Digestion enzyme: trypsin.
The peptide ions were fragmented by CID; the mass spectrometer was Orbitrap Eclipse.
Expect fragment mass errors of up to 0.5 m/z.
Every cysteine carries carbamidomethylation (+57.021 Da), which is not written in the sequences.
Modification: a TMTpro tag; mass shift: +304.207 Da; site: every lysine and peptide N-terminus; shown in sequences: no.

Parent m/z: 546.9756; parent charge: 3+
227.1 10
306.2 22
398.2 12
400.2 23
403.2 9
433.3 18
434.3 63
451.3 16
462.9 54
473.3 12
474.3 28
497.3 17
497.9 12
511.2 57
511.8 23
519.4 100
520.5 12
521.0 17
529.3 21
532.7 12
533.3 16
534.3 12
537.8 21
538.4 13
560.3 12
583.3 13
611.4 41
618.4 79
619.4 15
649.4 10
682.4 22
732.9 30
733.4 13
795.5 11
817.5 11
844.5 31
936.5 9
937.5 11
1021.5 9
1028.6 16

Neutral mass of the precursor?
Applying (m/z − 1.00728) × 3 yields 1637.905 Da.

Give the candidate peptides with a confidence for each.
ELAPELAHALDR (firm)

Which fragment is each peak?
519.4 is a2, 618.4 is b3, 434.3 is b1, 511.2 is y9++, 462.9 is y8++, 611.4 is y5, 844.5 is b5, 732.9 is b11++, 474.3 is y4, 682.4 is y6, 306.2 is y5++, 529.3 is b2-H2O, 537.8 is y10-H2O++, 1028.6 is b7, 619.4 is b3 iso1, 583.3 is b8++, 398.2 is y7++, 795.5 is y7, 403.2 is y3, 1021.5 is y9

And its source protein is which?
Uncharacterized protein (KY5_2752c, A0A291Q7K6), residues 232 to 243.

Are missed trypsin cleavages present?
It has none.